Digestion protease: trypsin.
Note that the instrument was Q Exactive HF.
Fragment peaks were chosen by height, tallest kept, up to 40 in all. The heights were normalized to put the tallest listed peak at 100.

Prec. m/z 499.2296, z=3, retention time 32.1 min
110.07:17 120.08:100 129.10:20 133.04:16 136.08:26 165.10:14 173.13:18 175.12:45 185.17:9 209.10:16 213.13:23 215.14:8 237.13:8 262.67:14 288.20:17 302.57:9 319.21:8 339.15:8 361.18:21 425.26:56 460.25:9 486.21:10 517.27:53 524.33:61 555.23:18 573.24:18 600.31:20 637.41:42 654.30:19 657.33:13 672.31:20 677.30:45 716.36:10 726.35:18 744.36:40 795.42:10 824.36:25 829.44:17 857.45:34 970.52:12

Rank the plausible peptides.
AHGGYSVFC[Carbamidomethyl]GVGER
Confidence in the match: high
Alternative assignments: none close

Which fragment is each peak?
175.12: y1; 361.18: y3; 460.25: y4; 517.27: y5; 677.30: y6; 339.15: y6(2+); 824.36: y7; 209.10: b2; 486.21: b5; 573.24: b6; 672.31: b7; 555.23: b6-H2O; 654.30: b7-H2O; 110.07: imm. H; 120.08: imm. F; 133.04: imm. C(cam); 136.08: imm. Y
Apparently also in the isolation window: TRQVDGSLLVHIR/3 at m/z 498.62, with 288.20: y2; 425.26: y3; 524.33: y4; 600.31: b5; 637.41: y5; 657.33: b6; 744.36: b7; 857.45: b8